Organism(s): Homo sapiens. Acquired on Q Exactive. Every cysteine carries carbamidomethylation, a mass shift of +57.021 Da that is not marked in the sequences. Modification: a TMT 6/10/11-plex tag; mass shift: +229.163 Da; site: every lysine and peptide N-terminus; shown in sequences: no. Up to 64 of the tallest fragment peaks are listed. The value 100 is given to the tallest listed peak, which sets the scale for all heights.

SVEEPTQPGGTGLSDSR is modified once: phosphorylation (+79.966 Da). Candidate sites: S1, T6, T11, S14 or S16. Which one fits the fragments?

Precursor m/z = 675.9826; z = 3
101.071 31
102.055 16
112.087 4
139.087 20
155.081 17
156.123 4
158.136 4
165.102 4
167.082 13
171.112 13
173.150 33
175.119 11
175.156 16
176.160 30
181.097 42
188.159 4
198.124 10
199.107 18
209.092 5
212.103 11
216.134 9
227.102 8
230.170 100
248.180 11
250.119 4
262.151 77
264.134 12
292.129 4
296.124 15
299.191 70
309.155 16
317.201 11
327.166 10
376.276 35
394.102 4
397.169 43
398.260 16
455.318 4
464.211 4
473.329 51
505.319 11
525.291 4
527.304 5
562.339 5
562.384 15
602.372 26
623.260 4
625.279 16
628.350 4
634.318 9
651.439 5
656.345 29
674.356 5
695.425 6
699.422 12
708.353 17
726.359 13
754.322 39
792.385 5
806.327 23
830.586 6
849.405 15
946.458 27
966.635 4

The location is S1: S(ph)VEEPTQPGGTGLSDSR. Supporting ion data: b1 at 397.169, b3 at 625.279 and b4 at 754.322. Fit: S1, not T6. Fits S1, not T11: b1 at 397.169, b4 at 754.322 and y10 at 946.458. Checked against b1 at 397.169, b4 at 754.322 and y10 at 946.458: S1 fits, no fit for S14.

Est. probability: 0.99
Peak assignments:
101.07: imm Q
102.06: imm E
112.09: imm R-NH3
175.12: y1
212.10: int PGG
230.17: intact tag
262.15: y2
309.16: int PTQ-H2O
327.17: int PTQ
397.17: b1
398.26: b2-H3PO4
464.21: y4
527.30: b3-H3PO4
625.28: b3
634.32: y6
656.35: b4-H3PO4
754.32: b4
792.39: y8
849.41: y9
946.46: y10